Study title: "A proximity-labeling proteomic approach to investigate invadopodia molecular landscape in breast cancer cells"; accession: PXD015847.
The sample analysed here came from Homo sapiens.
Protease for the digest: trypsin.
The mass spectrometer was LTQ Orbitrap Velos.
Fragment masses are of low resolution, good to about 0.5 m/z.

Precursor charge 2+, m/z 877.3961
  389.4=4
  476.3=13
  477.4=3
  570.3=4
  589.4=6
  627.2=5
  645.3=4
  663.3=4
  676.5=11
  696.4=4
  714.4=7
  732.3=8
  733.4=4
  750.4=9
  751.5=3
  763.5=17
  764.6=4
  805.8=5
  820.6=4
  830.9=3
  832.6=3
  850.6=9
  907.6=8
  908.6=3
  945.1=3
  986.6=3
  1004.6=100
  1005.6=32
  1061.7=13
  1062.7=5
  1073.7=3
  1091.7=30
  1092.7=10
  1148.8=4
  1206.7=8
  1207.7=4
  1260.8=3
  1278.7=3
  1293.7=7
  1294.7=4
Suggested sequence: GSSGD[+57.0215]SDSPGSSSLSLTR
Chance of being right: 45%
Not ruled out: [+57.0215]-GSSGDSDSPGSSSLSLTR (confidence 25%); anything else (confidence 30%)
Fragment matches for the first candidate:
- 389.4: y3
- 476.3: y4
- 477.4: y4+i
- 589.4: y5
- 645.3: b7-H2O
- 663.3: b7
- 676.5: y6
- 732.3: b8-H2O
- 733.4: b8-H2O+i
- 750.4: b8
- 751.5: b8+i
- 763.5: y7
- 764.6: y7+i
- 832.6: y8-H2O
- 850.6: y8
- 907.6: y9
- 908.6: y9+i
- 986.6: y10-H2O
- 1004.6: y10
- 1005.6: y10+i
- 1073.7: y11-H2O
- 1091.7: y11
- 1092.7: y11+i
- 1206.7: y12
- 1207.7: y12+i
- 1278.7: b14
- 1293.7: y13
- 1294.7: y13+i